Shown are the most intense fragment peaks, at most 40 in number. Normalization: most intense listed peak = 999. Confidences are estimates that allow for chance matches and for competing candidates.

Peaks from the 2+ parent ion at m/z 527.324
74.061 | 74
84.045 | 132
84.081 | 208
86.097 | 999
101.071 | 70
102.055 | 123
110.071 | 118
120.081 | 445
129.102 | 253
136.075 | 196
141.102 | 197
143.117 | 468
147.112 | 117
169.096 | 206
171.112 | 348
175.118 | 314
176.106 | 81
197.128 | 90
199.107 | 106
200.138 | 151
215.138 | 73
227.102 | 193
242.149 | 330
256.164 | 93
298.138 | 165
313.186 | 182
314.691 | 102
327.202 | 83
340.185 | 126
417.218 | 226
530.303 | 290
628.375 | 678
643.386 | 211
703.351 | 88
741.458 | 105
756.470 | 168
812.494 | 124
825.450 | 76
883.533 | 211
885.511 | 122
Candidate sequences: {"AVAALPTAALR": "very strong"}
Modifications: none | Calculated monoisotopic mass: 1052.6342 Da | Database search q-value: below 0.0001 | Source protein: Carotenoid isomerase (CRTISO3, B7G5U6) | Protein positions: 212-222 | Protein's organism: Phaeodactylum tricornutum
Explained peaks: T immonium at 74.06 | L/I immonium at 86.10 | a_2 at 143.12 | b_2 at 171.11 | y_1 at 175.12 | int(PT) at 199.11 | b_3 at 242.15 | int(AAL) at 256.16 | b_4 at 313.19 | y_6++ at 314.69 | y_6 at 628.38 | y_7 at 741.46 | y_8 at 812.49 | y_9 at 883.53
Another precursor seems to contribute: APELLLGANR/2 at m/z 527.30, with b_2 at 169.10 | b_3 at 298.14 | y_4 at 417.22 | y_5 at 530.30 | y_6 at 643.39 | y_7 at 756.47 | y_8 at 885.51

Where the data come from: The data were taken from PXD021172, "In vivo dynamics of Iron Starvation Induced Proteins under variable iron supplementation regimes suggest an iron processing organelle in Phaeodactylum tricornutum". Sample from Phaeodactylum tricornutum. Recorded for this sample: material: cells. Cleaved with trypsin. Measurements were performed with Q Exactive Plus as the instrument.